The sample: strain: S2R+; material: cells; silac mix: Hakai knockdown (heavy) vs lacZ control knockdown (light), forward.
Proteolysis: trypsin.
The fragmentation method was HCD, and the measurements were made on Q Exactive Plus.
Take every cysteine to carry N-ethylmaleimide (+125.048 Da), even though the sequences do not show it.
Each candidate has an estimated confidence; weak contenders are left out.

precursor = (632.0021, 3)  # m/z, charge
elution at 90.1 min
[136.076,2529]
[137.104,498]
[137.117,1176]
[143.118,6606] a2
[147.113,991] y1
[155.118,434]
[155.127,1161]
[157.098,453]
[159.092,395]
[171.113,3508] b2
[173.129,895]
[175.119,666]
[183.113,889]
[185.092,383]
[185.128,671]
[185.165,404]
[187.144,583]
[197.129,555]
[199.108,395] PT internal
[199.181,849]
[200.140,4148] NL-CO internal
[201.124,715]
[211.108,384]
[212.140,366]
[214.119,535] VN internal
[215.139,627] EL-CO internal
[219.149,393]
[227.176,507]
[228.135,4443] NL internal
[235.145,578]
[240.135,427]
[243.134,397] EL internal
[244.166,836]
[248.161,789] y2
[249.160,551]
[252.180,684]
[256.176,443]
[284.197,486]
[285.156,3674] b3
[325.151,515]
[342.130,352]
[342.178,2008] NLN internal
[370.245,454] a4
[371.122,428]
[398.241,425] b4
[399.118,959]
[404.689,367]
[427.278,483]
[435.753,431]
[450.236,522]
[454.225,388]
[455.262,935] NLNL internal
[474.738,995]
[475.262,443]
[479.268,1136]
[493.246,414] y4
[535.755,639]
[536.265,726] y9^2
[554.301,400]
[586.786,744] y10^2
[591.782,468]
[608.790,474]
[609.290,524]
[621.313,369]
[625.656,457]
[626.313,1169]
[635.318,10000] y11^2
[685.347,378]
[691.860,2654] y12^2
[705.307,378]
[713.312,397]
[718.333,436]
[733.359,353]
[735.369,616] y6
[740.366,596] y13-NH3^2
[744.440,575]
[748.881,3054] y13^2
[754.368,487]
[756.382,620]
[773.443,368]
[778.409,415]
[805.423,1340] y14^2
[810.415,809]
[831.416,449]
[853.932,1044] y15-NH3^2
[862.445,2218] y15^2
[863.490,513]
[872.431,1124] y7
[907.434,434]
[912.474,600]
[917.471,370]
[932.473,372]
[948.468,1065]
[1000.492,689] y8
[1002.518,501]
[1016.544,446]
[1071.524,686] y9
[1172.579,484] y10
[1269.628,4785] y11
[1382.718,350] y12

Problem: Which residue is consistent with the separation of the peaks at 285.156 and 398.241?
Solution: The gap equals 113.085 and corresponds to leucine or isoleucine (L/I), which has a residue mass of 113.084.

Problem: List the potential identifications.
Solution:
1) AVNLNLPTAQHELNMTK 99%

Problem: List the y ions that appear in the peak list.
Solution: y1, y2, y4, y6, y7, y8, y9, y10, y11, y12, y13, y14 and y15.

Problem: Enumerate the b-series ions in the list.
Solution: b2, b3 and b4.

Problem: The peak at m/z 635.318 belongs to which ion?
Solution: The annotation at m/z 635.318 is y11^2, which stands for the last 11 residues (PTAQHELNMTK), charge 2+.

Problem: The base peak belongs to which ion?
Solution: The peak at m/z 635.318 belongs to y11^2, i.e. the last 11 residues (PTAQHELNMTK), charge 2+.